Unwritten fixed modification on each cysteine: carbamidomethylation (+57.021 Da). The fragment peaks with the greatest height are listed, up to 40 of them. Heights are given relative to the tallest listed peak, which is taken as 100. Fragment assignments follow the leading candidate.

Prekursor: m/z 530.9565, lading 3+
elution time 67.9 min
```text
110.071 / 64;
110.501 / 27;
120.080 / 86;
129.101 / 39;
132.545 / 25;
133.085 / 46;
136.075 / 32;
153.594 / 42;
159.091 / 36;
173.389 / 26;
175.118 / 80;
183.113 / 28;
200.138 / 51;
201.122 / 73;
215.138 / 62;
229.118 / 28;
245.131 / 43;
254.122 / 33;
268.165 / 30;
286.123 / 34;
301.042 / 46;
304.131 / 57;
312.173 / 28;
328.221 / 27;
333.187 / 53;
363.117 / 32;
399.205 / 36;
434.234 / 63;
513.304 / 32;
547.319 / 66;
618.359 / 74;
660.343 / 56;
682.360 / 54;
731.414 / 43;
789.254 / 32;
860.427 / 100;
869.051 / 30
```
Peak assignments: y1 +R 175.12 | y3 +GT 333.19 | y4 +T 434.23 | y5 +L 547.32 | y6 +A 618.36 | b5 660.34 | b7 +AE 860.43 | b2-NH3 254.12 | imm F 120.08
Possible peptides:
#1 RNLFEAELALTGTR - 0.99
PTMs: none; Chemical formula: C69H115N21O22; Calculated mass: 1589.8526 Da; Error: -3.1 ppm; Bond coverage: 7 of 13; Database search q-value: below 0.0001; Protein: RND efflux system, outer membrane factor lipoprotein (ttgC, A0A0K2G6B8); Taxon: Nitrospira moscoviensis; Observed mass: 1589.848 Da

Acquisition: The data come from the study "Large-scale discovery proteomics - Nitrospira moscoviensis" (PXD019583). Species: Nitrospira moscoviensis. Digestion: trypsin. The instrument used was Q Exactive.